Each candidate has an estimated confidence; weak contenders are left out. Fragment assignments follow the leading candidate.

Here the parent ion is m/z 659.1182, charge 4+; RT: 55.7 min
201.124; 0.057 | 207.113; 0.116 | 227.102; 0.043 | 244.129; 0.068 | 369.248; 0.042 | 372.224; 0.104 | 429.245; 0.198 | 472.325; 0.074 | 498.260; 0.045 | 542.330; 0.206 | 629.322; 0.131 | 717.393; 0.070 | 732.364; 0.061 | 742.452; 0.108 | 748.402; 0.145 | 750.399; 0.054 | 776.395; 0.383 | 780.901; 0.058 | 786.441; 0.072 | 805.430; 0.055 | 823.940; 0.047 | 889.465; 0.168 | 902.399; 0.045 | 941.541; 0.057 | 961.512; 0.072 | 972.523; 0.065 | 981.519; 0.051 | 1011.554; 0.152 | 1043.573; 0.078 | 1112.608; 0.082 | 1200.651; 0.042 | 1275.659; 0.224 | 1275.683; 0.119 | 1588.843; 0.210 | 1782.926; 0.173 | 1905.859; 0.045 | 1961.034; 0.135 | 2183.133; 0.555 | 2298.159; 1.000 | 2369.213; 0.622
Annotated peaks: 372.224 y4, 429.245 y5 +G, 542.330 y6 +I, 742.452 y8 +SL, 941.541 y11 +GAA, 201.124 y2-17, 1961.034 b21-18, 981.519 b21-17(2+)
Shortlist: {"AAPETAVKPAKDLAEVTGAASLIGPGAK": "low"}
Precursor neutral mass: 2632.444 Da

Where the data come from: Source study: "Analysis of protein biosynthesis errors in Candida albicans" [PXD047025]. The sample under study is from Candida albicans. Sample conditions: strain: T0; genotype: wild type; material: cells; medium: YPD; time: exponential phase (OD 1.0-1.5). Proteins were digested with trypsin. These spectra were measured on Q Exactive.